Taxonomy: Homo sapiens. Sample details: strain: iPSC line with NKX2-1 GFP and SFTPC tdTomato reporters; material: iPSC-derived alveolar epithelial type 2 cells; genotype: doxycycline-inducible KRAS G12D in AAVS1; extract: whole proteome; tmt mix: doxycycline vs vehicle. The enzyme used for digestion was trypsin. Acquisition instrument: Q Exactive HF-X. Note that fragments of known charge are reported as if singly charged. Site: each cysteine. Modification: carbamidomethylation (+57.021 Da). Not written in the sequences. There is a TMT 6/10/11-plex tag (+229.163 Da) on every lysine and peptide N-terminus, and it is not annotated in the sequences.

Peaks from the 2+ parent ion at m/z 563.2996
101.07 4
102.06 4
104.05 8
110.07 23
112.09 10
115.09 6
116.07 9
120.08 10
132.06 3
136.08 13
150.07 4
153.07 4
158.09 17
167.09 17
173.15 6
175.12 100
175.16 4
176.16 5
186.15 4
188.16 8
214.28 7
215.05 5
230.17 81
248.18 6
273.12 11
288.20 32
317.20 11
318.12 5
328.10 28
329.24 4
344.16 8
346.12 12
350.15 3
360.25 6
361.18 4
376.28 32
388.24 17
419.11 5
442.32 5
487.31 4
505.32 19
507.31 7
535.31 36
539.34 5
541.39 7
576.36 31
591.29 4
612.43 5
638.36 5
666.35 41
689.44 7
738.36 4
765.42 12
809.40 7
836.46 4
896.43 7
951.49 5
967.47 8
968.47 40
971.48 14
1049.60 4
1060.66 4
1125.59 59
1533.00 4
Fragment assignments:
175.12: y1 +R
361.18: y3 +AD
591.29: y5 +MV
738.36: y6 +F
809.40: y7 +A
317.20: b1 +S
388.24: b2 +A
535.31: b3 +F
666.35: b4 +M
765.42: b5 +V
836.46: b6 +A
951.49: b7 +D
158.09: y1-NH3
273.12: y2-NH3
344.16: y3-NH3
360.25: a2
507.31: a3
638.36: a4
1125.59: prec
350.15: int(AFM)
104.05: M immonium
112.09: R-NH3 immonium
120.08: F immonium
230.17: intact tag
Best candidate: SAFMVADR
Reliability: 99%
Competing matches: none found
Mods: only the fixed ones; Elemental formula: C46[13C]4H81N12[15N]O14S; Calculated monoisotopic mass: 1124.5851 Da; Error: -0.4 ppm; Intensity explained: 54%; Backbone bonds with an ion: 7 of 7; Taxon: Homo sapiens; Peptide ends: one end was not made by the enzyme